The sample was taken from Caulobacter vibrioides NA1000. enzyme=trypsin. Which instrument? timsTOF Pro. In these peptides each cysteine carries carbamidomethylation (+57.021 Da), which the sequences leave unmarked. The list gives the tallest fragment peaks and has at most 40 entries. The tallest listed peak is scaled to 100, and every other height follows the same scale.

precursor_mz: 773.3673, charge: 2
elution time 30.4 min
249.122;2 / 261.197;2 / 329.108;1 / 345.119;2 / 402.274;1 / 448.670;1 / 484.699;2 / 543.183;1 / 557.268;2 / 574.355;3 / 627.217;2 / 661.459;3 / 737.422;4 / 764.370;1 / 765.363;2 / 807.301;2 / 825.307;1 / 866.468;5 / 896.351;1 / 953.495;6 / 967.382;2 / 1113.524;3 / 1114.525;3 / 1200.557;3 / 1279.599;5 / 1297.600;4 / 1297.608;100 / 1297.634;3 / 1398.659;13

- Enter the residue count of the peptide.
  Residue count: 14.

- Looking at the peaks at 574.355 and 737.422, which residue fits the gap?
  Measured gap 163.067 versus residue mass 163.063: a match to tyrosine (Y).

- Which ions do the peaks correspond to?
  y4+ at 402.274; y6+ at 574.355; y7+ at 737.422; y8+ at 866.468; y9+ at 953.495; y10+ at 1113.524; y10++ at 557.268; y11+ at 1200.557; y12+ at 1297.608; y13+ at 1398.659; b2+ at 249.122; y12-H2O+ at 1279.599; parent-H2O++ at 764.370; y10+ 13C at 1114.525

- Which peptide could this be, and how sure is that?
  {"FTPSCSEYTAAALK": "99%"}